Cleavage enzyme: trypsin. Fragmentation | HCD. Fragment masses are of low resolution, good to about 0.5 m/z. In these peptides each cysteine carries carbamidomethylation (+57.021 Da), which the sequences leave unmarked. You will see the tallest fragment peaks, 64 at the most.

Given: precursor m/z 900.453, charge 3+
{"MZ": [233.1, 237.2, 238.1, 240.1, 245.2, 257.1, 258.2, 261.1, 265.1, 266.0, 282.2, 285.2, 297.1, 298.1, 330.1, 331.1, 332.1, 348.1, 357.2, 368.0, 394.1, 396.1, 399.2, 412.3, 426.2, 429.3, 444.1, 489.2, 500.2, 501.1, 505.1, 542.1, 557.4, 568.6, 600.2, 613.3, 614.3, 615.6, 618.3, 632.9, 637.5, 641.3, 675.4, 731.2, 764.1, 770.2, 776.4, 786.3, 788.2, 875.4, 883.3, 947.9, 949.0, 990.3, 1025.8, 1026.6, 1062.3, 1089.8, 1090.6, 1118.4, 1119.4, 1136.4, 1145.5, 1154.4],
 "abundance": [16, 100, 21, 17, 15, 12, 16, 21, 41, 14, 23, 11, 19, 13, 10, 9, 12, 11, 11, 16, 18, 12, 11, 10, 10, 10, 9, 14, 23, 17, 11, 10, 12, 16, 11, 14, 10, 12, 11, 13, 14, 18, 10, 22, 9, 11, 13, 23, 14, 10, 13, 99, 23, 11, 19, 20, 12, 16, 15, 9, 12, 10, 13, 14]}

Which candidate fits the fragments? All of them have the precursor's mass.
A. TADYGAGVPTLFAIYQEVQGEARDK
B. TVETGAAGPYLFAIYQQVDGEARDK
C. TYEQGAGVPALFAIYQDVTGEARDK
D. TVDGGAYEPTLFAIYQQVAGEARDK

C

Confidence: 0.99
Identified fragments:
y4	489.2
y5	618.3
y6	675.4
y7	776.4
y8	875.4
y9	990.3
y10	1118.4
y17²⁺	947.9
y19²⁺	1025.8
y21²⁺	1089.8
b2	265.1
b3	394.1
b4-NH3	505.1
b8-H2O	788.2
a2	237.2